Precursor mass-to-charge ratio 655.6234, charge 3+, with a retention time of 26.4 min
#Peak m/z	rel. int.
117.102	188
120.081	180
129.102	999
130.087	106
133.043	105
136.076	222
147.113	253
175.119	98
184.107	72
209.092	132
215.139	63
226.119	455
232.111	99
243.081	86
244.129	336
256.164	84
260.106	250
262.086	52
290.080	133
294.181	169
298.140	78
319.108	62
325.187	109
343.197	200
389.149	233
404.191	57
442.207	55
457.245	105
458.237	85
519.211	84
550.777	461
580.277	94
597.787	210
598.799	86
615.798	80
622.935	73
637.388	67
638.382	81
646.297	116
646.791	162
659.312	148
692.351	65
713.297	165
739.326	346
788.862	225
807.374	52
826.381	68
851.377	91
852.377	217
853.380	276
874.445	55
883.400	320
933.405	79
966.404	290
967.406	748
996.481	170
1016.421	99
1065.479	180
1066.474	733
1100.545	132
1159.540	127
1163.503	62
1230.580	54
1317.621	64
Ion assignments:
133.04: Imm-C(cam)
136.08: Imm-Y
175.12: y1
232.11: a2
260.11: b2
319.11: int(C(+57.02)SA)
389.15: b3
404.19: y3
442.21: y7++
519.21: y4
580.28: y9++
615.80: y10++
659.31: y11++
713.30: y5
739.33: y12++
788.86: y13++
826.38: y6
853.38: y14++
883.40: y7
933.41: y15++
996.48: y8
1159.54: y9
1230.58: y10
1317.62: y11
Interpretation: VC(+57.02)EVC(+57.02)SAYLGLH(+57.02)DNDR
Probability correct: 0.85
PTMs: carbamidomethylation on C2, carbamidomethylation on C5 and carbamidomethylation on H12; Calculated mass: 1963.8516 Da; Bonds covered: 14 of 15; Residues whose order the peaks leave open: N14-D15

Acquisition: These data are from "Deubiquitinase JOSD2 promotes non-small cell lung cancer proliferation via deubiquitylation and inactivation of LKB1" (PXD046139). The sample material stems from Homo sapiens. Experimental condition: material: cell lysate affinity pull-down. Protease for the digest: trypsin. For these measurements the instrument was Q Exactive Plus and fragmentation was done by HCD.